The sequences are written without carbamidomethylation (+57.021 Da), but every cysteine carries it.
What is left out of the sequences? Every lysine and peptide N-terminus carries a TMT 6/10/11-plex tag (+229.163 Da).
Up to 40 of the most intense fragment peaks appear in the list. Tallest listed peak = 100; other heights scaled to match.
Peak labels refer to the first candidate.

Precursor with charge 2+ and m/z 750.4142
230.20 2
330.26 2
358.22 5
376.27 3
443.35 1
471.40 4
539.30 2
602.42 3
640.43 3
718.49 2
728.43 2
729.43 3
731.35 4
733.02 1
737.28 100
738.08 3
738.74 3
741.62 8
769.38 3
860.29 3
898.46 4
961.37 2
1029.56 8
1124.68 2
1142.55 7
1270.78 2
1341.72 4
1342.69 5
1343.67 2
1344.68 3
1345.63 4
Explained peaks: y1 +K = 376.27 | y2 +Y = 539.30 | y3 +T = 640.43 | y4 +E = 769.38 | y5 +E = 898.46 | y6 +M = 1029.56 | y7 +I = 1142.55 | b2 +QI = 471.40 | b3 +M = 602.42 | b4 +E = 731.35 | b5 +E = 860.29 | b6 +T = 961.37 | a1 = 330.26 | a2 = 443.35 | precursor-H2O(2+) = 741.62
Candidate: QIMEETYK, very high, 99%
Elemental formula: C61[13C]8H112N12[15N]2O20S
Theoretical neutral mass: 1498.8107 Da
Backbone bonds with an ion: 7 of 7
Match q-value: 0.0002
From protein: Integrator complex subunit 4 (Ints4, Q8CIM8)
Location: 700-707
Neutral mass: 1498.814 Da

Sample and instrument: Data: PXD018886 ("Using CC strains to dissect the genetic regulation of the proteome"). Sampled organism(s): Mus musculus. Proteins were proteolysed with trypsin. For these measurements the instrument was Orbitrap Fusion Lumos and fragmentation was done by CID. Low-resolution MS/MS; allow 0.5 m/z on fragment masses.